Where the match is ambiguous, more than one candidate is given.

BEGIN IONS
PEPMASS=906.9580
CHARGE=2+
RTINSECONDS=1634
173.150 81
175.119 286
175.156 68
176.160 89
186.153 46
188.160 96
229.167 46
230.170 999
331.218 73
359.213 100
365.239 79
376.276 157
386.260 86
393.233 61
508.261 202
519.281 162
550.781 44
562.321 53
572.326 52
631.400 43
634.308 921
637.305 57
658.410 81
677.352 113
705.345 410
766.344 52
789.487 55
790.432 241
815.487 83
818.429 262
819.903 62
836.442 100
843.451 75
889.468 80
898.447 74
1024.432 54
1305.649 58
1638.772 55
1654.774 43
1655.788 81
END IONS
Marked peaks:
ion	m/z
y1 +R	175.12
y5	789.49
y9	1305.65
b1 +[TMT6plex]-Y	393.23
b2 +D	508.26
b3 +E	637.31
b4 +E	766.34
b6 +EE	1024.43
b10	1638.77
b10++	819.90
a1	365.24
prec-NH3++	898.45
tag ion	230.17
Call: [TMT6plex]-YDEEEEAAK[TMT6plex]DR
Est. probability: 99%
Alternatives: n/a
Monoisotopic mass: 1811.8943 Da
Mass error: +3.9 ppm
Species: Mus musculus
Measured neutral mass: 1811.901 Da
Residues whose order the peaks leave open: A7-D10

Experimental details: Origin (species): Mus musculus. Recorded for this sample: material: skeletal muscle. The digest was prepared with trypsin. Acquisition was done on Q Exactive HF.